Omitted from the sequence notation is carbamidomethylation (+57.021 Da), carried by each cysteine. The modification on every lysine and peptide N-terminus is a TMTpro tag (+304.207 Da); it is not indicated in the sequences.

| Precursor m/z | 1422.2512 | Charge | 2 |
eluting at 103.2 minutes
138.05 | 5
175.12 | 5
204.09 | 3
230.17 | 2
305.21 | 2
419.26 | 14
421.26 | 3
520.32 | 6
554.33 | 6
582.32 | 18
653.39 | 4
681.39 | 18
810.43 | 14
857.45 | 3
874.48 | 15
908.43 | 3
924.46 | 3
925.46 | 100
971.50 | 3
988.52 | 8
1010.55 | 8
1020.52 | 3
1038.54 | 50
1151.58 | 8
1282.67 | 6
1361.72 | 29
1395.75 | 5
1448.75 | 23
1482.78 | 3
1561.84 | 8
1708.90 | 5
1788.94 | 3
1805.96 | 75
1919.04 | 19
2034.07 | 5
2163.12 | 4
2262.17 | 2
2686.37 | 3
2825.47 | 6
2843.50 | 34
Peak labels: 175.12 [y1 +R] | 421.26 [y3 +FV] | 520.32 [y4 +V] | 874.48 [y7 +PQE] | 988.52 [y8 +N] | 1151.58 [y9 +Y] | 1361.72 [y11 +PI] | 1448.75 [y12 +S] | 1561.84 [y13 +L] | 1708.90 [y14 +F] | 1805.96 [y15 +P] | 1919.04 [y16 +I] | 2034.07 [y17 +D] | 2163.12 [y18 +E] | 2262.17 [y19 +V] | 419.26 [b1 +N] | 582.32 [b2 +Y] | 681.39 [b3 +V] | 810.43 [b4 +E] | 925.46 [b5 +D] | 1038.54 [b6 +I] | 1282.67 [b8 +PF] | 1395.75 [b9 +L] | 1482.78 [b10 +S] | 857.45 [y7-17] | 971.50 [y8-17] | 1788.94 [y15-17] | 908.43 [b5-17] | 1020.52 [b6-18] | 554.33 [a2] | 653.39 [a3] | 1010.55 [a6] | 2843.50 [prec] | 305.21 [tag ion]
Rank 1: NYVEDIPFLSPIYNPQEVFVR 99%
Molecular formula: C128[13C]7H200N28[15N]2O37; Calculated monoisotopic mass: 2842.4866 Da; Bonds covered: 16 of 20; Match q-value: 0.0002

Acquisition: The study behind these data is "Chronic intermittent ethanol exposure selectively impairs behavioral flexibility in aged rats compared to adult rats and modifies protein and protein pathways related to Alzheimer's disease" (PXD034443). The sample material stems from Rattus norvegicus. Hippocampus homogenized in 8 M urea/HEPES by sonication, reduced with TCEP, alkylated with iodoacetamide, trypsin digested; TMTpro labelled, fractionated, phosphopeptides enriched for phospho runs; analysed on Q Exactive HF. The sample: material: hippocampus; time: aged (70 weeks old at start); tmt mix: ethanol gavage and water gavage rats; fraction: 6. Proteolysis: trypsin. Note that the instrument was Q Exactive HF.